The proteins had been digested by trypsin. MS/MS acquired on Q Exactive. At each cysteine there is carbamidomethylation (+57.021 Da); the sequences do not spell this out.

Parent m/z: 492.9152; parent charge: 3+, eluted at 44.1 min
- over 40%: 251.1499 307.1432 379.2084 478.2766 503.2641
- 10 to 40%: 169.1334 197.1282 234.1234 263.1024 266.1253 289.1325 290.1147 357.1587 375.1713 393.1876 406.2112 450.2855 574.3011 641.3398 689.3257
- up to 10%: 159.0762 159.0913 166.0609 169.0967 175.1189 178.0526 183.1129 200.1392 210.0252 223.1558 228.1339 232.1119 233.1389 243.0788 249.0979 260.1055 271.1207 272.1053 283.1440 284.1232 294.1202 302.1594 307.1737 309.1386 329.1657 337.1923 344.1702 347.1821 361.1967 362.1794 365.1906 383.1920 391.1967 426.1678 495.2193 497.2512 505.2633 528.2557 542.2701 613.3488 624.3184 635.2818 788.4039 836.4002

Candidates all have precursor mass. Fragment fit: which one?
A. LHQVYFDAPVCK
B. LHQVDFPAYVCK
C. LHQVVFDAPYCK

A: LHQVYFDAPVCK. Match counts for b and y ions: 11 for A, 5 for B and 4 for C.

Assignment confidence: 0.99
Fragment ions: 169.0967: internal AP; 169.1334: internal PV-CO; 197.1282: internal PV; 200.1392: internal QV-CO; 223.1558: a_2; 228.1339: internal QV; 232.1119: internal VC-CO; 233.1389: b_2-H2O; 251.1499: b_2; 260.1055: internal VC; 263.1024: internal FD; 266.1253: internal HQ; 284.1232: internal DAP; 289.1325: y_2-H2O; 290.1147: y_2-NH3; 307.1432: y_2; 357.1587: internal PVC; 361.1967: b_3-H2O; 362.1794: b_3-NH3; 365.1906: internal HQV; 379.2084: b_3; 383.1920: internal DAPV; 391.1967: internal QVY; 406.2112: y_3; 426.1678: internal YFD; 450.2855: a_4; 478.2766: b_4; 503.2641: y_4; 528.2557: internal HQVY; 574.3011: y_5; 613.3488: a_5; 624.3184: b_5-NH3; 641.3398: b_5; 689.3257: y_6; 788.4039: b_6; 836.4002: y_7